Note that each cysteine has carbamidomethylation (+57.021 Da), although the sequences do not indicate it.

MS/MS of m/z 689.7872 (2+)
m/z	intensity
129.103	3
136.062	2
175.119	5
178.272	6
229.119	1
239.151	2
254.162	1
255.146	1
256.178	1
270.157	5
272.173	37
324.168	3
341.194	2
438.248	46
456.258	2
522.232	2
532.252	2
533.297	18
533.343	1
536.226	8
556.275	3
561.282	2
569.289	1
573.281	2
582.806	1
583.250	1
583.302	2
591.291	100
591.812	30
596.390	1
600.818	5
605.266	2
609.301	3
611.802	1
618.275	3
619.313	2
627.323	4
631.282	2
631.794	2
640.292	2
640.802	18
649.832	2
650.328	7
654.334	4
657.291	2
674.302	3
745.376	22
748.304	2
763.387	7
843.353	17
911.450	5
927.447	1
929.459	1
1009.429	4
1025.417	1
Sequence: VRHGT(ph)PDPS(ph)PR (secure)
Mods: phosphorylation on T5 and phosphorylation on S9
Calculated monoisotopic mass: 1377.5592 Da
Precursor error: +0.5 ppm
Intensity explained: 47%
Cleavages seen: 5 of 10
Order not shown by the fragments: V1-R2, H3-T5, P6-D7, P8-S9
Assigned peaks:
175.119 y1
239.151 b2-NH3
254.162 y2-H2O
255.146 y2-NH3
256.178 b2
272.173 y2
341.194 y3-H3PO4
438.248 y4-H3PO4
533.297 b5-H3PO4
536.226 y4
640.802 precursor-H3PO4++
650.328 y6-H3PO4
745.376 b7-H3PO4
748.304 y6
843.353 b7
1009.429 b9-H3PO4
1025.417 y9-H3PO4

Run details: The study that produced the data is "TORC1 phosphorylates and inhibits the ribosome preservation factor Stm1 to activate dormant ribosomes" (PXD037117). Species listed for the study: Saccharomyces cerevisiae and Homo sapiens. Sample details: extract: phosphopeptides (Fe(III)-IMAC enrichment). Data acquired on Orbitrap Fusion Lumos.